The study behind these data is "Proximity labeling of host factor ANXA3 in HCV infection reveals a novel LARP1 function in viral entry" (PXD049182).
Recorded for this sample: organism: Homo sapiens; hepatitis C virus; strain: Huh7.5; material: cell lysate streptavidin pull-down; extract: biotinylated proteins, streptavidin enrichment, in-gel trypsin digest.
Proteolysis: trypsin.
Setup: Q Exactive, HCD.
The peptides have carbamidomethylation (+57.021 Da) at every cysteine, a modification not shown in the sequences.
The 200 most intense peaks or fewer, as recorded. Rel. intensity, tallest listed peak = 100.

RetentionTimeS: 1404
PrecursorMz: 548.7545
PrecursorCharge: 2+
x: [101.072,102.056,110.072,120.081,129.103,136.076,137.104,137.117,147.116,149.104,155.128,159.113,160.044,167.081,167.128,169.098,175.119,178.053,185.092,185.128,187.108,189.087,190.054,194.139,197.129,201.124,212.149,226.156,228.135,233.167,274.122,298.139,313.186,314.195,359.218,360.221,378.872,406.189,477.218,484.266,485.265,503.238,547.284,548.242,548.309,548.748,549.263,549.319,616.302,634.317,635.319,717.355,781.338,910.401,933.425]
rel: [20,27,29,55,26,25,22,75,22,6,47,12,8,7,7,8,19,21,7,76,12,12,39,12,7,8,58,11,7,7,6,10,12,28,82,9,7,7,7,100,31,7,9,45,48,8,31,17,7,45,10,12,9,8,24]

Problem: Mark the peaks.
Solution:
185.13,y1
313.19,y2
634.32,y5
910.40,y7
187.11,b2
616.30,y5-H2O
717.36,y6-CH4SO
933.43,y8-CH4SO
169.10,b2-H2O
298.14,b3-H2O
159.11,a2
101.07,immonium Q
102.06,immonium E
120.08,immonium F
635.32,y5 isotope

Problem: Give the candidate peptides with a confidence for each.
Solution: VSEM[+15.9949]SSFQR[+10.0083], probability 99%

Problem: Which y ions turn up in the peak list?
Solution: y1, y2, y5 and y7.

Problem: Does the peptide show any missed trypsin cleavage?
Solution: Count: 0.